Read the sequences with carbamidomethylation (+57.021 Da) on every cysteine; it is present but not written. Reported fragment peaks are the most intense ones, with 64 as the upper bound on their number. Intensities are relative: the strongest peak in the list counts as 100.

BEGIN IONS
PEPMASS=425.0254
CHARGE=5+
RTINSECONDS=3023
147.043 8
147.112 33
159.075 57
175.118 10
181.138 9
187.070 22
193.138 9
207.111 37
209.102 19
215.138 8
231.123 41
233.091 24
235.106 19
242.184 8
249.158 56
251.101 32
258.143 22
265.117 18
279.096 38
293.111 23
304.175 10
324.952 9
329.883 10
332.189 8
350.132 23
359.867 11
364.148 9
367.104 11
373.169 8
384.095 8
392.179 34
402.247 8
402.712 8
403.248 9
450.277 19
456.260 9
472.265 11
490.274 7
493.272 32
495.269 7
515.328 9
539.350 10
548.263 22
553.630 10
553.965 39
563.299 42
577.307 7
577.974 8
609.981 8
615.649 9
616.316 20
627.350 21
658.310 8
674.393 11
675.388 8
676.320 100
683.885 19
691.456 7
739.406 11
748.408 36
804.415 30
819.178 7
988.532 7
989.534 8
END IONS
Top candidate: LYDAYELKHALKGAGTNEK [confident, 99%]
PTMs: none | Molecular formula: C95H149N25O30 | Matched intensity: 69% | Bonds covered: 13 of 18 | Source protein: Annexin A5 (ANXA5, P08758) | Residues: 90-108 | Species: Homo sapiens | Neutral mass: 2120.091 Da
Peak assignments: 676.320 [y7] | 159.075 [internal GT] | 249.158 [a2] | 563.299 [y11²⁺] | 279.096 [internal YD] | 207.111 [internal AY-CO] | 748.408 [y14²⁺] | 392.179 [b3] | 147.112 [y1] | 251.101 [internal YD-CO] | 804.415 [y8] | 293.111 [internal YE] | 350.132 [internal YDA] | 258.143 [y2-H2O] | 548.263 [y5] | 187.070 [internal DA] | 627.350 [y12²⁺] | 683.885 [y13²⁺] | 235.106 [internal AY] | 209.102 [internal HA] | 450.277 [internal LKHA] | 265.117 [internal YE-CO] | 739.406 [y14-H2O²⁺] | 553.630 [y15³⁺] | 456.260 [y13³⁺] | 364.148 [internal AYE] | 615.649 [y17³⁺] | 402.712 [y8²⁺] | 658.310 [y7-H2O] | 577.974 [b16³⁺] | 989.534 [y10 13C] | 242.184 [internal LK] | 373.169 [y3-NH3] | 988.532 [y10] | 577.307 [y16³⁺]

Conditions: The analysed material came from Homo sapiens. Conditions of this sample: strain: MDA-MB-231; material: conditioned medium (secretome); method: SILAC, Q Exactive. The enzyme used for digestion was trypsin. MS/MS fragmentation: HCD.